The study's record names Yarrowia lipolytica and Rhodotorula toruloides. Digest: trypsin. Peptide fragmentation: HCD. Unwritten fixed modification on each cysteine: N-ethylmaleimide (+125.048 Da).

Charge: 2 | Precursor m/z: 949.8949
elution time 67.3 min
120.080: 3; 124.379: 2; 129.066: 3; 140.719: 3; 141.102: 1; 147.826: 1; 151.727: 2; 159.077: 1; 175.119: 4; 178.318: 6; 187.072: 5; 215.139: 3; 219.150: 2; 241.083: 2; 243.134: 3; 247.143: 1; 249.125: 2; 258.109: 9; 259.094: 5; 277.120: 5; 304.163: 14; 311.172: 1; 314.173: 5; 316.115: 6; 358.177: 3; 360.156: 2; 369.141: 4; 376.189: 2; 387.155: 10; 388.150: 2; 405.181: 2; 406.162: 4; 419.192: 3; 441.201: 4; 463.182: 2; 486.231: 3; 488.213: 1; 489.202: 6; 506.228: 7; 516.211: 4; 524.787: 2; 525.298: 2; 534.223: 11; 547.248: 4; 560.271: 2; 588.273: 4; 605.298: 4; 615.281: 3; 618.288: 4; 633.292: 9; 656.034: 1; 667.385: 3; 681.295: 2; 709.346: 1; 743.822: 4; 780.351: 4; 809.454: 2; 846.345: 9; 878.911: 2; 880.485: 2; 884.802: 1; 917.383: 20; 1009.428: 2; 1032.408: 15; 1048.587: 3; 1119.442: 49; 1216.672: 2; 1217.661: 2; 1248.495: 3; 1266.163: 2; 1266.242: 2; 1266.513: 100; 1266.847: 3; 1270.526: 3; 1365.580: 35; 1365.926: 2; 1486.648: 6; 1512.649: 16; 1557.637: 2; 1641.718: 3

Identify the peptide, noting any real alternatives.
AGEEFVFSDACAQDER [99%]

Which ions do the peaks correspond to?
175.12 is y1, 304.16 is y2, 419.19 is y3, 547.25 is y4, 618.29 is y5, 846.35 is y6, 917.38 is y7, 1032.41 is y8, 1119.44 is y9, 1266.51 is y10, 1365.58 is y11, 1512.65 is y12, 129.07 is b2, 258.11 is b3, 387.16 is b4, 534.22 is b5, 633.29 is b6, 1248.50 is y10-H2O, 369.14 is b4-H2O, 516.21 is b5-H2O, 615.28 is b6-H2O, 506.23 is a5, 605.30 is a6, 159.08 is GE-CO internal, 187.07 is GE internal, 219.15 is FV-CO internal, 241.08 is EE-H2O internal, 247.14 is FV internal, 249.13 is EF-CO internal, 259.09 is EE internal, 277.12 is EF internal, 316.12 is GEE internal, 358.18 is EFV-H2O internal, 376.19 is EFV internal, 388.15 is EEF-H2O internal, 406.16 is EEF internal, 463.18 is GEEF internal, 120.08 is F immonium

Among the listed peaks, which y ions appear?
y1, y2, y3, y4, y5, y6, y7, y8, y9, y10, y11 and y12.

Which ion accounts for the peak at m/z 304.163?
The identity of the m/z 304.163 peak is y2: the last 2 residues (ER), charge 1+.

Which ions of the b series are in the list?
b2, b3, b4, b5 and b6.